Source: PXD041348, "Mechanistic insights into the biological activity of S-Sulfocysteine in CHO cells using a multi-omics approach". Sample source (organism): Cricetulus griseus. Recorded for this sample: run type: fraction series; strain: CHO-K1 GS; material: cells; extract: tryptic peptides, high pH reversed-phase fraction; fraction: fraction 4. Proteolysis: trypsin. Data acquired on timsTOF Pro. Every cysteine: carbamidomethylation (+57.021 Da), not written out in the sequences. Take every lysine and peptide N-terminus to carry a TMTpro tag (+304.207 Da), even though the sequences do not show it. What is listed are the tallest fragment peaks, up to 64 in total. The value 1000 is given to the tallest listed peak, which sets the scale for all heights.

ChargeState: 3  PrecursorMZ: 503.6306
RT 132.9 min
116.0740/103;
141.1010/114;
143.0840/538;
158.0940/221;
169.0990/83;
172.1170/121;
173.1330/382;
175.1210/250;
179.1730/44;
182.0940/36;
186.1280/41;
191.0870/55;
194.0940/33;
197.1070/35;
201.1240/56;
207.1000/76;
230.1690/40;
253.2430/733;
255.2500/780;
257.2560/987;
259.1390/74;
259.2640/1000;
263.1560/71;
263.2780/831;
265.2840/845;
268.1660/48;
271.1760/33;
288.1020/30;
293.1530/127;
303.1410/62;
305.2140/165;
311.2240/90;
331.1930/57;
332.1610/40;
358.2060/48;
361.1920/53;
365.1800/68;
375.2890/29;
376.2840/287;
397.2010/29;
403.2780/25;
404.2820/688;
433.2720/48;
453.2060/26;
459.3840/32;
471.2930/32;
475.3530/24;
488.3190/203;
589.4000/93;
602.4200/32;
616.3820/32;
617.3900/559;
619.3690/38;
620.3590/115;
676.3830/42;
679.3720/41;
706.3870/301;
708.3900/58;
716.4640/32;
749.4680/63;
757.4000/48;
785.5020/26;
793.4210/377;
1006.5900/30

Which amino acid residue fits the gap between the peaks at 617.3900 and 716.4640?
The gap comes to 99.0740. The residue that fits is valine (V), residue mass 99.0684.

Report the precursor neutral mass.
From (m/z − 1.00728) × 3 we get 1507.870 Da.

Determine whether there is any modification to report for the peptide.
No modifications to list.

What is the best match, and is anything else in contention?
  VVNVSSMLSLR - 99%

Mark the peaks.
y1-17 at 158.0940 | y1 at 175.1210 | y2-17 at 271.1760 | tag ion at 305.2140 | int(SML) at 332.1610 | y3-17 at 358.2060 | a1 at 376.2840 | b1 at 404.2820 | y4-17 at 471.2930 | a2 at 475.3530 | y4 at 488.3190 | a3 at 589.4000 | b3 at 617.3900 | y5 at 619.3690 | y6 at 706.3870 | b4 at 716.4640 | y7 at 793.4210

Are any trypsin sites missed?
No missed sites.